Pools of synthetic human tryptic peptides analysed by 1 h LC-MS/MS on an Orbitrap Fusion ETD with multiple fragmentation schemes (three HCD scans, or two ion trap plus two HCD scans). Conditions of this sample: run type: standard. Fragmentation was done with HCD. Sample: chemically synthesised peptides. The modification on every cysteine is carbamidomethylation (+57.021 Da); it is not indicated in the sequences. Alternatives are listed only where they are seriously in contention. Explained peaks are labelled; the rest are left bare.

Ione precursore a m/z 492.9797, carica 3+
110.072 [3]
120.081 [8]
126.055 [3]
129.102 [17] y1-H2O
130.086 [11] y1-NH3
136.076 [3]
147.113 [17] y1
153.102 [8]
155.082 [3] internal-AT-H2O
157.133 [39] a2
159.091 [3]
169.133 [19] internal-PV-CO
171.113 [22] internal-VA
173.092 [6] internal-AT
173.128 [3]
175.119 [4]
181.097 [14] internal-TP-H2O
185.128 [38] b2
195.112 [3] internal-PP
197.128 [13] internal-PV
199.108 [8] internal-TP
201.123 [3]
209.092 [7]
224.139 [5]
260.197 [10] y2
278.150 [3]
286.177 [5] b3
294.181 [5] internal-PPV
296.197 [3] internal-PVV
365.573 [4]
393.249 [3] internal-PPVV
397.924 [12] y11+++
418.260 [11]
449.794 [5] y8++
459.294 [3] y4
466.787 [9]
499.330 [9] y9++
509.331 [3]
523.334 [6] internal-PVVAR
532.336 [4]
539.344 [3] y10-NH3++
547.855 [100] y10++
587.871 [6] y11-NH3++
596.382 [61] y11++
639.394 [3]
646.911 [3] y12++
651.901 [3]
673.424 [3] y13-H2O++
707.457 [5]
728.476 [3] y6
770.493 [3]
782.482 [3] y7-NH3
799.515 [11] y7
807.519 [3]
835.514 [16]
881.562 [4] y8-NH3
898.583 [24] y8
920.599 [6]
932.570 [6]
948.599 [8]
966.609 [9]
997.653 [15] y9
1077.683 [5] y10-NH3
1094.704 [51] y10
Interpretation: LATPPVVARIAQLK
Reliability: 99%
Elemental formula: C68H121N19O17
Monoisotopic mass: 1475.9188 Da
Precursor mass error: -1.0 ppm
Order taken from the database: L1-A2, R9-I10, A11-Q12